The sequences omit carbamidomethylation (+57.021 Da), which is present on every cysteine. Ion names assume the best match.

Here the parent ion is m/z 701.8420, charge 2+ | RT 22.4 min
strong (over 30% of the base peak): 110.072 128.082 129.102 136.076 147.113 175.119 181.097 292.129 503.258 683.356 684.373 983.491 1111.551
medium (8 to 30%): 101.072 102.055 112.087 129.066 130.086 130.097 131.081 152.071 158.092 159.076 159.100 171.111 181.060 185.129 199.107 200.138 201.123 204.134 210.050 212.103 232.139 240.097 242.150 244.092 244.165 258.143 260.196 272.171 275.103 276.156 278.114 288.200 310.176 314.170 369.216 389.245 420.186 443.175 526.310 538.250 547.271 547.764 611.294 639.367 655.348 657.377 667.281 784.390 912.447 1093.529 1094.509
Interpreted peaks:
175.12: y1 +R
288.20: y2 +L
389.25: y3 +T
526.31: y4 +H
655.35: y5 +E
784.39: y6 +E
912.45: y7 +Q
983.49: y8 +A
1111.55: y9 +Q
292.13: b2 +YQ
420.19: b3 +Q
158.09: y1-NH3
1093.53: y9-H2O
1094.51: y9-NH3
547.27: y9-H2O++
547.76: y9-NH3++
611.29: y10-H2O++
275.10: b2-NH3
101.07: Imm-Q
102.06: Imm-E
110.07: Imm-H
112.09: Imm-R-NH3
136.08: Imm-Y
What it could be:
  YQQAQEEHTLR (99%)
Calculated mass: 1401.6637 Da | Precursor mass error: +4.1 ppm | Explained intensity: 46% | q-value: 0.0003 | From protein: Protein containing ALS2cr12 (ALS2CR12) signature (pals-33, O01622) | Protein positions: 248-258 | Taxon: Caenorhabditis elegans | Neutral mass: 1401.669 Da | Order not shown by the fragments: Y1-Q2

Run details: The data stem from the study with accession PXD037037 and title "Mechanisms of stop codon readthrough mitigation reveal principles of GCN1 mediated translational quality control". Species listed for the study: Caenorhabditis elegans and Homo sapiens. Digestion: trypsin. Peptides were fragmented with HCD and the spectra were recorded on Q Exactive HF.